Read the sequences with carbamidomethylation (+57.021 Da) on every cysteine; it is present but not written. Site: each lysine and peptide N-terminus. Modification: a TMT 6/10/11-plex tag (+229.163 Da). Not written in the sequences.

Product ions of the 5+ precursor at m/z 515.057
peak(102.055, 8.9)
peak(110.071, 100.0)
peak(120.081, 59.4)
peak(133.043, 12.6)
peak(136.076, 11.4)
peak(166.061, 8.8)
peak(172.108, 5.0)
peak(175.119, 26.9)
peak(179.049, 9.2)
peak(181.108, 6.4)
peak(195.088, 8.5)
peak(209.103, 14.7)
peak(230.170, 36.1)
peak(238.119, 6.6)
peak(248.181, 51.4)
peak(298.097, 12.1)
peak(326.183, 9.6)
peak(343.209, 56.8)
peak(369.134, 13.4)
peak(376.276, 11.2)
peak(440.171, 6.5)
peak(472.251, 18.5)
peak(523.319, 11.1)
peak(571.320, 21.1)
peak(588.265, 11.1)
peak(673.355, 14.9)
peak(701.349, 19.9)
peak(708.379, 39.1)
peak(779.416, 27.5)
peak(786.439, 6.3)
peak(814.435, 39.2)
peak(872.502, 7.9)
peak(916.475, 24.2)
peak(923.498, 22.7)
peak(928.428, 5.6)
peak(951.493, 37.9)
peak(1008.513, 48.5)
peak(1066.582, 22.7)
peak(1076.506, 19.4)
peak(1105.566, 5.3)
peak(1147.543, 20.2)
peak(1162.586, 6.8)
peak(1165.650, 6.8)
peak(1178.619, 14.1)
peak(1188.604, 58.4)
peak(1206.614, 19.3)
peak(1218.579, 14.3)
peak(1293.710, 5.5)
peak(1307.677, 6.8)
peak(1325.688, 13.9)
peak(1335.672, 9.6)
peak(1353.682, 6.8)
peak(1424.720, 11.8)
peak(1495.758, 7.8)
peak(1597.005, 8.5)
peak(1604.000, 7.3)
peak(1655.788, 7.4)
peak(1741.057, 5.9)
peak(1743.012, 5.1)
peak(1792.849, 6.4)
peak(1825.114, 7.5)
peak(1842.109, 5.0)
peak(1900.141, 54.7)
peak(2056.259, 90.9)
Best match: Q(-nh3)CSILHGPTFAACHAHVEPAR
Chance of being right: 0.70
Identified fragments: 110.07 = H immonium, 120.08 = F immonium, 1188.60 = b9-18, 343.21 = y3, 1008.51 = b7, 814.44 = b5, 708.38 = y6, 951.49 = b6, 230.17 = tag ion, 779.42 = y7, 175.12 = y1, 916.48 = y8, 923.50 = a6, 571.32 = y5, 1147.54 = y10, 701.35 = b4, 1076.51 = y9, 1206.61 = b9, 472.25 = y4, 673.36 = a4, 209.10 = internal HA, 1218.58 = y11, 1178.62 = a9, 1325.69 = a10, 369.13 = internal ACH, 133.04 = C(cam) immonium, 298.10 = internal CH, 1424.72 = b11, 588.27 = b3, 326.18 = y3-17, 1335.67 = b10-18, 102.06 = E immonium, 195.09 = internal HG, 1495.76 = b12, 1655.79 = b13, 1353.68 = b10, 440.17 = internal AACH, 1792.85 = b14, 181.11 = internal HA-28, 786.44 = a5, 1105.57 = b8, 172.11 = y3^2

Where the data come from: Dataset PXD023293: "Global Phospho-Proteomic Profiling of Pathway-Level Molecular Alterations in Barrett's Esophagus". Organism(s): Homo sapiens. Experimental condition: material: esophageal biopsy; multiplexed: Barrett's esophagus, paired adjacent normal and non-Barrett's control biopsies. The proteins had been digested by trypsin. Acquired on Q Exactive HF-X. Peaks come from MaxQuant's processed lists, in which most multiply charged fragments are given as 1+.